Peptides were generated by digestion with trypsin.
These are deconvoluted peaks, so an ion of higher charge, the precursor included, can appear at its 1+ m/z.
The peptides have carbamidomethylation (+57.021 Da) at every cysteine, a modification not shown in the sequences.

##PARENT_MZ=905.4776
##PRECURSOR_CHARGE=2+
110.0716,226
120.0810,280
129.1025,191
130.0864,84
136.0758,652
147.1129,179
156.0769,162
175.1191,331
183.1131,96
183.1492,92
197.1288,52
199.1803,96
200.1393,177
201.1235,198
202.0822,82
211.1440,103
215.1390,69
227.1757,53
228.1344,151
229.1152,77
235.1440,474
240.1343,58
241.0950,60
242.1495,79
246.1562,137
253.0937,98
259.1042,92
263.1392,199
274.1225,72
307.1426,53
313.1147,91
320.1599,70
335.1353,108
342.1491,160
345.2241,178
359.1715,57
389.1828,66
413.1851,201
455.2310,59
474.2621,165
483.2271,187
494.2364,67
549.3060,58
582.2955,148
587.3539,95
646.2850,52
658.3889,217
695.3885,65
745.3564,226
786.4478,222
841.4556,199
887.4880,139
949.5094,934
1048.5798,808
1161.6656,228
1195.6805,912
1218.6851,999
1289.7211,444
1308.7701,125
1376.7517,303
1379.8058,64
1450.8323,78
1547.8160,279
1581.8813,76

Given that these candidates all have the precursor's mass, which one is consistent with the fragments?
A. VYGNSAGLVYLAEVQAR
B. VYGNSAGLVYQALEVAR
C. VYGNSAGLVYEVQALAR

B fits best. b and y ions matched: 12 for A, 16 for B and 12 for C.

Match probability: 99%
Fragment ions: y1+ 175.1191 | y2+ 246.1562 | y3+ 345.2241 | y4+ 474.2621 | y5+ 587.3539 | y6+ 658.3889 | y7+ 786.4478 | y8+ 949.5094 | y9+ 1048.5798 | y10+ 1161.6656 | y11+ 1218.6851 | y12+ 1289.7211 | y13+ 1376.7517 | y15+ 1547.8160 | b2+ 263.1392 | b3+ 320.1599 | b8-NH3+ 745.3564 | a2+ 235.1440 | int NS 202.0822 | int GNS-H2O 241.0950 | int AGL 242.1495 | int GNS 259.1042 | int YGN 335.1353 | immonium Y 136.0758